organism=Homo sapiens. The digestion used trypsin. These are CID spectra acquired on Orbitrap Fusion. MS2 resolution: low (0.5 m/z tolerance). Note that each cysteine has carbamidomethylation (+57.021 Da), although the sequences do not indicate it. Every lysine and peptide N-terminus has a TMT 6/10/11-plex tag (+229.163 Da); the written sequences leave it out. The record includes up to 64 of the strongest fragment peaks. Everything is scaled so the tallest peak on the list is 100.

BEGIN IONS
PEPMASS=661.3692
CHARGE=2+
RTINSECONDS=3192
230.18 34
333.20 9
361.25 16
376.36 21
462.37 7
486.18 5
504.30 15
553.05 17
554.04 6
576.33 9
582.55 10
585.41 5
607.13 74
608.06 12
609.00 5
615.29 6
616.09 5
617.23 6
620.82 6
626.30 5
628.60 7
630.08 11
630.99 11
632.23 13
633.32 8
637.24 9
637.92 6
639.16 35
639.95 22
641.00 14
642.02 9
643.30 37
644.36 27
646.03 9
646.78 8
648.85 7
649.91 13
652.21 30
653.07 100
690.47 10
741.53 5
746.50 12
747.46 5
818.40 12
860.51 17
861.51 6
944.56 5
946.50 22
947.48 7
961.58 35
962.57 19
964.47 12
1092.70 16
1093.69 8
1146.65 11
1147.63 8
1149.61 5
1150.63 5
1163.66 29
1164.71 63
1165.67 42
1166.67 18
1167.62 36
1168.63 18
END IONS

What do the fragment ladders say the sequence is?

The precursor appears at m/z 661.3692 with charge 2+; its neutral mass is 1320.724 Da.

y series, read from the C-terminus, beginning at water plus a proton (19.018):
y1 376.36: +357.34 = K(+229.16)
y2 504.30: +127.94 = Q
y4 746.50: +242.20 = a gap, perhaps E + L/I, or N + Q
y5 860.51: +114.01 = N
y6 961.58: +101.07 = T
What remains between the final y ion and the whole peptide (MH+)? 360.15 = M with the terminal +229.16

b series (read from the N-terminus; start 1.007, a proton):
b1 361.25: +360.24 = M with the terminal +229.16
b2 462.37: +101.12 = T
b3 576.33: +113.96 = N
b4 690.47: +114.14 = N
b5 818.40: +127.93 = Q
b6 946.50: +128.10 = Q
Gap from the last b ion to MH+ - H2O: 357.22 = K(+229.16)

The matching peptide is MTNNQQK; 1320.723 Da is its calculated mass.

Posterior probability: 99%
Peak assignments:
- y1, 376.36
- y2, 504.30
- y4, 746.50
- y5, 860.51
- y6, 961.58
- b1, 361.25
- b2, 462.37
- b3, 576.33
- b4, 690.47
- b5, 818.40
- b6, 946.50
- y6-NH3, 944.56
- a1, 333.20
- p-H2O^2, 652.21
- y4 iso1, 747.46
- y5 iso1, 861.51
- b6 iso1, 947.48
- y6 iso1, 962.57